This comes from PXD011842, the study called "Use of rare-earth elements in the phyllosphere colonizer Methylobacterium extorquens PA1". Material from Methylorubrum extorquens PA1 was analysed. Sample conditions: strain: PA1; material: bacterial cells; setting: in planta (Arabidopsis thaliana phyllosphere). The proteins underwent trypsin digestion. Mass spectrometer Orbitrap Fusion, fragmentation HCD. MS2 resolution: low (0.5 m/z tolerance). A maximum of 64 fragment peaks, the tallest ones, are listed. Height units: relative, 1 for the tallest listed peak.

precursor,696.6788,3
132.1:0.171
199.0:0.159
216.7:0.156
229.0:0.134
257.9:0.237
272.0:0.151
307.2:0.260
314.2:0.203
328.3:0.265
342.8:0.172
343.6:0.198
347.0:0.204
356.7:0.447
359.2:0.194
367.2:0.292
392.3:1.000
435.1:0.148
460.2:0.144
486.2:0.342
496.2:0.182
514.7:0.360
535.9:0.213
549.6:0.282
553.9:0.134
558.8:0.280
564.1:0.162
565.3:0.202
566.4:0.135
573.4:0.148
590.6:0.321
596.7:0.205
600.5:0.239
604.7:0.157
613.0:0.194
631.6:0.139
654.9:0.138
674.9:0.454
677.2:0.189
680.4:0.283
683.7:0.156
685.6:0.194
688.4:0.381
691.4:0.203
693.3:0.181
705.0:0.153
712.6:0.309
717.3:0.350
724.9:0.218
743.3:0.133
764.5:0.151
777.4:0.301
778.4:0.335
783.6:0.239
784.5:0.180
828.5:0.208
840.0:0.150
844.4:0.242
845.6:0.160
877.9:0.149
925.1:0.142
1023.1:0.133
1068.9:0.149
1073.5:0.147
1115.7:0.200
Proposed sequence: HGHPIAVAMGGSTPAPETSGTL, 90%
Error: +1.9 ppm; Matched intensity: 28%; Bonds covered: 8 of 21; Protein: 1-acyl-sn-glycerol-3-phosphate acyltransferase (BK022_10400, A0A1S1P637); Location: 242-263; Taxon: Methylorubrum extorquens; Order not fixed by the main ion series: H1-A6, M9-G10, T13-A15, P16-T21
Ions assigned: 132.1 = y1, 307.2 = b6^2, 314.2 = b3-H2O, 356.7 = b7^2, 359.2 = y4-H2O, 392.3 = b8^2, 460.2 = y5-H2O, 486.2 = b10^2, 514.7 = b11^2, 693.3 = b15^2, 712.6 = b7, 783.6 = b8, 1115.7 = b12